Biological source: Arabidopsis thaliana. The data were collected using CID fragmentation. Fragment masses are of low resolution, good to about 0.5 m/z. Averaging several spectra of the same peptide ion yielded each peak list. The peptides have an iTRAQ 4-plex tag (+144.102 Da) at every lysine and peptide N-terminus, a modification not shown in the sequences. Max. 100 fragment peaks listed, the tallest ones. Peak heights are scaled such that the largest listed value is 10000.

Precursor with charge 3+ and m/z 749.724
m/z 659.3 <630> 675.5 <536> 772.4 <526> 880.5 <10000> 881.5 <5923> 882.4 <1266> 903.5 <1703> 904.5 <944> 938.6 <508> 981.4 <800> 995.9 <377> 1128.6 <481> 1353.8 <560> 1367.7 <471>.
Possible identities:
1. NIDATMILHDVPFTEDK (good, 90%)
Calculated monoisotopic mass: 2246.1497 Da; Matched intensity: 86%; Cleavages seen: 4 of 16; Protein match: 4-hydroxy-3-methylbut-2-en-1-yl diphosphate synthase (ferredoxin), chloroplastic (ISPG, F4K0E8); Residues: 535-551; Organism: Arabidopsis thaliana; Order not fixed by the main ion series: N1-I2, D3-T5, M6-I7, L8-V11, P12-K17
Explained peaks: 880.5 y6+, 938.6 y15++, 659.3 b5+, 903.5 b7+ +MI, 1367.7 b11+, 772.4 b6-H2O+, 675.5 b11-H2O++, 881.5 y6+ M+1, 904.5 b7+ M+1